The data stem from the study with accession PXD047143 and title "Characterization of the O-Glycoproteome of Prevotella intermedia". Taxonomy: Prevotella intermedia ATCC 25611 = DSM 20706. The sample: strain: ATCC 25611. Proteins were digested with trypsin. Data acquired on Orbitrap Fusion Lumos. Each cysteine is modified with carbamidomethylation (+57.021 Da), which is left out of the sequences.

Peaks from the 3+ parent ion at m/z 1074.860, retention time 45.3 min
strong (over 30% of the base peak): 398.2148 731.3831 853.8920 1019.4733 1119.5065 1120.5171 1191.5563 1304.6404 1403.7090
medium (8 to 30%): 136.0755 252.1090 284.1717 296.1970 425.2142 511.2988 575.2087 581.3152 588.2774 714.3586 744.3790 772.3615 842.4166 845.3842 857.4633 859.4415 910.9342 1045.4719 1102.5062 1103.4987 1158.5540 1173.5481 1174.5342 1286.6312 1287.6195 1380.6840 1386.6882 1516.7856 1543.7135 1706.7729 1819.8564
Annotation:
284.1717 → y2 +HK
398.2148 → y3 +N
511.2988 → y4 +L
731.3831 → y6 +GY
859.4415 → y7 +Q
1019.4733 → y8 +C
1120.5171 → y9 +T
1191.5563 → y10 +A
1304.6404 → y11 +L
1403.7090 → y12 +V
1516.7856 → y13 +I
1119.5065 → b10
1543.7135 → b14
772.3615 → b14++
1706.7729 → b15 +Y
853.8920 → b15++
1819.8564 → b16 +I
714.3586 → y6-NH3
842.4166 → y7-NH3
1102.5062 → y9-H2O
1103.4987 → y9-NH3
1173.5481 → y10-H2O
1174.5342 → y10-NH3
1286.6312 → y11-H2O
1287.6195 → y11-NH3
1386.6882 → y12-NH3
575.2087 → b6-H2O
845.3842 → b15-NH3++
252.1090 → internal NH
425.2142 → internal PNVN
588.2774 → internal PNVNY
136.0755 → immonium Y
Sequence: GDGSFEQEIRPNVNYIVLATCQGYLNHK
Confidence: 0.90
Modified residues: only the fixed ones | Calculated monoisotopic mass: 3221.5564 Da | Backbone bonds with an ion: 13 of 27 | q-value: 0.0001 | Order not shown by the fragments: G1-R10, P11-N14, G23-Y24, H27-K28